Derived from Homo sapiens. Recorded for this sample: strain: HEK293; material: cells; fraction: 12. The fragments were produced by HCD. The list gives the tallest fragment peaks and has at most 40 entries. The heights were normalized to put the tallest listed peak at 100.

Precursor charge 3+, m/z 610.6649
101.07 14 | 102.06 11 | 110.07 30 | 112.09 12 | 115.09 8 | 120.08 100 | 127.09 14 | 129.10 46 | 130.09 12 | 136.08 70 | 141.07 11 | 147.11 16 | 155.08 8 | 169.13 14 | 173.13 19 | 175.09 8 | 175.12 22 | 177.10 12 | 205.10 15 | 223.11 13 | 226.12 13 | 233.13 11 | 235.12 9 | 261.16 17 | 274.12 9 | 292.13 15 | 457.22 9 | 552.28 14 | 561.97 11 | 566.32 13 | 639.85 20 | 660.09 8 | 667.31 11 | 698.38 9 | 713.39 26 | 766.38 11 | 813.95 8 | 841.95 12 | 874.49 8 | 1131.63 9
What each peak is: y1 (147.11); y2 (261.16); y4 (552.28); y5 (667.31); y6 (766.38); y12++ (713.39); y15++ (841.95); b2 (205.10); b3 (292.13); b6 (698.38); b12++ (639.85); y1-H2O (129.10); y1-NH3 (130.09); b3-H2O (274.12); a2 (177.10); internal PG-CO (127.09); internal PG (155.08); immonium Q (101.07); immonium H (110.07); immonium R-NH3 (112.09); immonium F (120.08); immonium Y (136.08)
Interpretation: FGSIHRPGIVVDYQNK
How sure: 99%
Could also be: none in contention
Modified residues: none
Calculated mass: 1828.9584 Da
Intensity explained: 71%
Source protein: DBIRD complex subunit ZNF326 (ZNF326, Q5BKZ1)
Position in protein: 210-225
Species: Homo sapiens
Observed mass: 1828.973 Da
Order not shown by the fragments: H5-R6, P7-V10, Y13-Q14